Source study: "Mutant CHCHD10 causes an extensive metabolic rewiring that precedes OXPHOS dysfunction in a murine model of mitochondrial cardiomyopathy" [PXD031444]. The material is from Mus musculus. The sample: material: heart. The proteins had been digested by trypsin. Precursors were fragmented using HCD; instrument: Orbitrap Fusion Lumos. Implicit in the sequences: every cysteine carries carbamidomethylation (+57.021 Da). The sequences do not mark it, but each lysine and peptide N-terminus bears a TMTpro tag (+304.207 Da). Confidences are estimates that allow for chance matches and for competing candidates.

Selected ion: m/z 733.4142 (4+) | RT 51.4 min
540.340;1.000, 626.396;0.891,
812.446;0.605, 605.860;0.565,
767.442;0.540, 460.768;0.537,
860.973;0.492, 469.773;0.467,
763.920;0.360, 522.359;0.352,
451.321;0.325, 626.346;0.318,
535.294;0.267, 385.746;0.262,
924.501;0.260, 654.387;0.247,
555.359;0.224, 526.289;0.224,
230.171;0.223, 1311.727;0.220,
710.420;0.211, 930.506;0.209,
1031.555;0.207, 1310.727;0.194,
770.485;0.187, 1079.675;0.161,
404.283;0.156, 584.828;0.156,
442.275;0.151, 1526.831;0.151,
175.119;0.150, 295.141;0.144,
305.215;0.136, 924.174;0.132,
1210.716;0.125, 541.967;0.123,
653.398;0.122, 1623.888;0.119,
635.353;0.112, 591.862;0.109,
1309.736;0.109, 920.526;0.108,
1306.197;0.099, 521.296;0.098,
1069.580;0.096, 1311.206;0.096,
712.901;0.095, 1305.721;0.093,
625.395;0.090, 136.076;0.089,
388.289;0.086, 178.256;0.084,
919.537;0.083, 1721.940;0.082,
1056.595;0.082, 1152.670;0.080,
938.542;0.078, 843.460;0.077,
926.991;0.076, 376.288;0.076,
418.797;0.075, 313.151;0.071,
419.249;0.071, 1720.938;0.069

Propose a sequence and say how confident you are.
* VKQDMPPPGGYGPIDYKR (99%)

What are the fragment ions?
136.076 Y immonium, 175.119 y1, 305.215 whole tag, 376.288 a1, 385.746 y3++, 404.283 b1, 418.797 b2++, 540.340 b4++, 541.967 y12+++, 605.860 b5++, 654.387 b6++, 763.920 y11++, 770.485 y3, 812.446 y12++, 860.973 y13++, 1079.675 b4, 1152.670 y7, 1210.716 b5, 1526.831 y11, 1623.888 y12, 1720.938 y13, 1721.940 y13 isotope

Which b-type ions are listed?
b1, b2, b4, b5 and b6.

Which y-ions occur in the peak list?
y1, y3, y7, y11, y12 and y13.

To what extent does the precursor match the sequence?
The calculated m/z is 733.4149, so the error is -1.0 ppm.

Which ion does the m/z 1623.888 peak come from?
For m/z 1623.888, the assignment is y12: the last 12 residues (PPGGYGPIDYKR), charge 1+.